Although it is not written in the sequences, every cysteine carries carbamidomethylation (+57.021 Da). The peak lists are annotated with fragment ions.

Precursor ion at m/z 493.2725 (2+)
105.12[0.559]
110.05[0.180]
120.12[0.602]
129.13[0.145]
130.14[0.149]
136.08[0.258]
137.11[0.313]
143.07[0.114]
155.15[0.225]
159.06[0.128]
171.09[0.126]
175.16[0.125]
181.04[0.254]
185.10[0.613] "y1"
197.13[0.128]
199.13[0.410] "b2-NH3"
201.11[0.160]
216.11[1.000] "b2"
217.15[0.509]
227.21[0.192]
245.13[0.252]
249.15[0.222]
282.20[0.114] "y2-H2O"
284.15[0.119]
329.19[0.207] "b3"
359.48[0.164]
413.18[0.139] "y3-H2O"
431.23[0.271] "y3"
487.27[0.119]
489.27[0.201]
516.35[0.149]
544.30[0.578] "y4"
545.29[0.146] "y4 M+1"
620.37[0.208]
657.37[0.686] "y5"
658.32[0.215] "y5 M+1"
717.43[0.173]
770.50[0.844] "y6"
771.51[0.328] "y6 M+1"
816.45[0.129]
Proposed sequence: SQLLIMDR[Label:13C(6)15N(4)]
P(correct): 0.99
Molecular formula: C35[13C]6H74N8[15N]4O13S; Calculated monoisotopic mass: 984.5302 Da; Precursor error: +0.3 ppm; Explained intensity: 48%; Protein match: Syntaxin-binding protein 2 (STXBP2, Q15833); Residues: 228-235; Taxon: Homo sapiens; Measured neutral mass: 984.530 Da; Order taken from the database: S1-Q2, M6-D7

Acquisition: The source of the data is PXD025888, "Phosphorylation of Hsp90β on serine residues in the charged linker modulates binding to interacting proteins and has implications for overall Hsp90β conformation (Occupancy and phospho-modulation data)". The material is from Homo sapiens. Instrument | Orbitrap Fusion. Expect fragment mass errors of up to 0.5 m/z.